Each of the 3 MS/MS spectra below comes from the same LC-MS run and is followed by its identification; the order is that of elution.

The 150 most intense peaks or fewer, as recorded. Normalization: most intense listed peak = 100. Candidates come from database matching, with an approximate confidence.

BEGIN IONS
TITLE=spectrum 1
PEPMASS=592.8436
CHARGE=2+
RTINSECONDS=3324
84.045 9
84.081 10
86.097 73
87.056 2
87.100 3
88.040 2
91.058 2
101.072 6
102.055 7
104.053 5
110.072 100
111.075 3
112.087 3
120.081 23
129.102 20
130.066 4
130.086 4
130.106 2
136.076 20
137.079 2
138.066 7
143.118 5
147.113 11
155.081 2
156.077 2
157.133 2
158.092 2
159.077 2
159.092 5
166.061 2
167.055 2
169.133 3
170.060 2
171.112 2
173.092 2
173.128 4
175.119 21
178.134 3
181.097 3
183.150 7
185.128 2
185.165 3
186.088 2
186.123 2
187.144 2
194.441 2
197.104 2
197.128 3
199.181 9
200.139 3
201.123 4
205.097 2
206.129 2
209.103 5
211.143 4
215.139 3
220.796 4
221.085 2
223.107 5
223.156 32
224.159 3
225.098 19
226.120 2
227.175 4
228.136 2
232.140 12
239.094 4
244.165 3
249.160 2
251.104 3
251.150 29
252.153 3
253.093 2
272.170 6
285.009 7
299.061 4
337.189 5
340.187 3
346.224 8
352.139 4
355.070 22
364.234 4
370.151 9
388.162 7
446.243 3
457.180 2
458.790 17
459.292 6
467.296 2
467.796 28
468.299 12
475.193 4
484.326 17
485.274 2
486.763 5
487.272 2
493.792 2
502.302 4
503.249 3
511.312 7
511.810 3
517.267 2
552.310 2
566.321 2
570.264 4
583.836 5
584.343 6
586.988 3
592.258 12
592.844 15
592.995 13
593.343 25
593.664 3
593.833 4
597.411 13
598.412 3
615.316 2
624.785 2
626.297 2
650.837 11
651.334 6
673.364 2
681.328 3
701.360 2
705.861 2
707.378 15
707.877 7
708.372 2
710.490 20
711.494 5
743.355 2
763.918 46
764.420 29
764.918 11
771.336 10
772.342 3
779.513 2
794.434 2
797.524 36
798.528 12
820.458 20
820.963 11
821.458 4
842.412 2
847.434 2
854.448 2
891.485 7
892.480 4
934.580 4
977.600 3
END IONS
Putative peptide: YSHSLLPVLR
ID confidence: 0.99
Marked peaks:
86.097  imm(L/I)
87.100  imm(L/I) isotope
110.072  imm(H)
111.075  imm(H) isotope
112.087  imm(R-NH3)
136.076  imm(Y)
137.079  imm(Y) isotope
158.092  y1-NH3+
169.133  int. PV-CO
173.128  int. SL-CO
175.119  y1+
183.150  int. LP-CO
197.104  int. SH-CO
197.128  int. PV
199.181  int. LL-CO
201.123  int. SL
211.143  int. LP
223.107  a2+
225.098  int. SH
227.175  int. LL
251.104  b2+
370.151  b3-H2O+
388.162  b3+
457.180  b4-H2O+
458.790  y8-H2O++
459.292  y8-H2O++ isotope
467.296  y4-NH3+
467.796  y8++
468.299  y8++ isotope
475.193  b4+
484.326  y4+
502.302  y9-H2O++
511.312  y9++
511.810  y9++ isotope
570.264  b5-H2O+
583.836  precursor-H2O++
584.343  precursor-H2O++ isotope
592.844  precursor++
597.411  y5+
598.412  y5+ isotope
673.364  a6+
701.360  b6+
710.490  y6+
711.494  y6+ isotope
779.513  y7-H2O+
797.524  y7+
798.528  y7+ isotope
934.580  y8+

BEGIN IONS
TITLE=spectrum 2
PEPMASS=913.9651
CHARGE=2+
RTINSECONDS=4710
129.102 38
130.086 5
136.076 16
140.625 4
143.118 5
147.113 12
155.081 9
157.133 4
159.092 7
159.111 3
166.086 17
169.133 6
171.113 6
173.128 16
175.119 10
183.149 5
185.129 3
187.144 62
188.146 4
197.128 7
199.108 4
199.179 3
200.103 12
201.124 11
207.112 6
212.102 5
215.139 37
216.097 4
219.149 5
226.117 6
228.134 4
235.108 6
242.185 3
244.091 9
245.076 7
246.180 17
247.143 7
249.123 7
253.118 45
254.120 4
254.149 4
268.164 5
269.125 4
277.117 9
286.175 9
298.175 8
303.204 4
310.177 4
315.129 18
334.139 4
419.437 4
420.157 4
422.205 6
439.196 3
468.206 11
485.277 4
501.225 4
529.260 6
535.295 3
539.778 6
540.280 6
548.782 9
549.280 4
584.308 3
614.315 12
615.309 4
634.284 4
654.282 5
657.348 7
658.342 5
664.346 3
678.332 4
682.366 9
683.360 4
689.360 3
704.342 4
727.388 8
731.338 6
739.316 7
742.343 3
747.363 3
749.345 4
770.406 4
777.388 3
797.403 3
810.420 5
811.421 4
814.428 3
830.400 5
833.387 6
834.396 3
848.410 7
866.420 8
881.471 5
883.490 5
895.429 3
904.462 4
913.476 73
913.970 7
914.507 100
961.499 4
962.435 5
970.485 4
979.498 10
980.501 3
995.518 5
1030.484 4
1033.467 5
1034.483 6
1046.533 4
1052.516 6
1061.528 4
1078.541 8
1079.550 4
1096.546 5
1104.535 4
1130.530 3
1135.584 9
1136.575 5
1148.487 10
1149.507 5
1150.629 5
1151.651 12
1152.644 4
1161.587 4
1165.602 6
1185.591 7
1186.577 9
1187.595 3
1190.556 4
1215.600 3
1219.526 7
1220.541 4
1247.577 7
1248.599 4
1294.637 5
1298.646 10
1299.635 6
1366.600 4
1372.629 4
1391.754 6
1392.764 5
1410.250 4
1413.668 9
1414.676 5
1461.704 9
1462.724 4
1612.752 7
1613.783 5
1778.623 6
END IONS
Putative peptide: TIAQDYGVLKADEGISF
ID confidence: 0.99
Marked peaks:
136.076  imm(Y)
166.086  y1+
187.144  a2+
188.146  a2+ isotope
197.128  b2-H2O+
215.139  b2+
235.108  y2-H2O+
253.118  y2+
254.120  y2+ isotope
268.164  b3-H2O+
286.175  b3+
315.129  int. AQD
529.260  b5+
539.778  y10++
540.280  y10++ isotope
731.338  b7-H2O+
749.345  b7+
830.400  b8-H2O+
848.410  b8+
866.420  y8+
961.499  b9+
979.498  y9+
980.501  y9+ isotope
1061.528  y10-NH3+
1135.584  y11+
1298.646  y12+
1413.668  y13+
1414.676  y13+ isotope
1461.704  b14+
1612.752  y15+

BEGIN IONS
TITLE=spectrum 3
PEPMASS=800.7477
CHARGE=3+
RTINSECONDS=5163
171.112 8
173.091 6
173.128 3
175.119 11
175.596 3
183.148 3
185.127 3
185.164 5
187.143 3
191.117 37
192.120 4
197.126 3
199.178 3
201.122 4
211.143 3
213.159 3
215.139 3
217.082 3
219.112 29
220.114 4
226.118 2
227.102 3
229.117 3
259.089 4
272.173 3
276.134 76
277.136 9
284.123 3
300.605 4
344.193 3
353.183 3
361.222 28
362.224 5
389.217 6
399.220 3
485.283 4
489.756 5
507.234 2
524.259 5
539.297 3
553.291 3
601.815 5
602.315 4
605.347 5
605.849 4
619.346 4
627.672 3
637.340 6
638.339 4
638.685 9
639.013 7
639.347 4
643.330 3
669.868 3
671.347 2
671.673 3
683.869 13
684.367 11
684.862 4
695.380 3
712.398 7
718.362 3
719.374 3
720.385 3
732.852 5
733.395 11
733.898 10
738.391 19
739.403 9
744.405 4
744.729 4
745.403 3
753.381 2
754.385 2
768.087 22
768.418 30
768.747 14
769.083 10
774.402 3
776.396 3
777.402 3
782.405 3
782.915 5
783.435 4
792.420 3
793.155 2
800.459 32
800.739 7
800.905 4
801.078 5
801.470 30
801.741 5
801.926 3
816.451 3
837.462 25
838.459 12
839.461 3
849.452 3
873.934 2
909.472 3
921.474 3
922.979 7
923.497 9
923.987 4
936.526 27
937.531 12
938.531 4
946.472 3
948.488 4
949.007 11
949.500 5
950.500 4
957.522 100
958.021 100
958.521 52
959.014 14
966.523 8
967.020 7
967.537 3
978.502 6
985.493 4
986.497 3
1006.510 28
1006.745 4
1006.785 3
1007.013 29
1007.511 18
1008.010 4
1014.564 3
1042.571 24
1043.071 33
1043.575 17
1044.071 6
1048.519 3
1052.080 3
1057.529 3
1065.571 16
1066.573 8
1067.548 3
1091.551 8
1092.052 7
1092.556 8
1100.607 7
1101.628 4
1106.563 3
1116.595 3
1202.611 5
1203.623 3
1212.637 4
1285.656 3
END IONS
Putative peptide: AFGIPIRVYT(ph)HEVVTLWYR
ID confidence: 0.98
Marked peaks:
171.112  int. GI
173.128  int. VT-CO
175.119  y1+
183.148  int. IP-CO
187.143  int. TL-CO
191.117  a2+
192.120  a2+ isotope
197.126  int. TL-H2O
201.122  int. VT
211.143  int. IP
215.139  int. TL
219.112  b2+
220.114  b2+ isotope
229.117  int. EV
276.134  b3+
277.136  b3+ isotope
361.222  a4+
362.224  a4+ isotope
389.217  b4+
507.234  y3-NH3+
524.259  y3+
601.815  y9++
602.315  y9++ isotope
619.346  b11-H3PO4++
637.340  y4+
638.339  y4+ isotope
643.330  y10-H3PO4++
683.869  b12-H3PO4++
684.367  b12-H3PO4++ isotope
684.862  b12-H3PO4++ 2nd isotope
732.852  b12++
733.395  b13-H3PO4++
733.898  b13-H3PO4++ isotope
738.391  y5+
768.087  precursor-H3PO4+++
768.418  precursor-H3PO4+++ isotope
768.747  precursor-H3PO4+++ 2nd isotope
769.083  precursor-H3PO4+++ 3rd isotope
774.402  y12-H3PO4++
800.739  precursor+++
801.078  precursor+++ isotope
837.462  y6+
838.459  y6+ isotope
839.461  y6+ 2nd isotope
873.934  b15-NH3++
936.526  y7+
937.531  y7+ isotope
938.531  y7+ 2nd isotope
957.522  y15-H3PO4++
958.021  y15-H3PO4++ isotope
958.521  y15-H3PO4++ 2nd isotope
1006.510  y15++
1007.013  y15++ isotope
1007.511  y15++ 2nd isotope
1008.010  y15++ 3rd isotope
1042.571  y17-H3PO4++
1043.071  y17-H3PO4++ isotope
1043.575  y17-H3PO4++ 2nd isotope
1044.071  y17-H3PO4++ 3rd isotope
1065.571  y8+
1066.573  y8+ isotope
1091.551  y17++
1092.052  y17++ isotope
1092.556  y17++ 2nd isotope
1100.607  b10-H3PO4+
1202.611  y9+
1203.623  y9+ isotope
1285.656  y10-H3PO4+

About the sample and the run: Biological source: Homo sapiens. Experimental condition: strain: HEK293; material: cell lysate; extract: GFP-Trap affinity pull-down. Digestion: trypsin. The peptide ions were fragmented by HCD; the mass spectrometer was Q Exactive HF-X.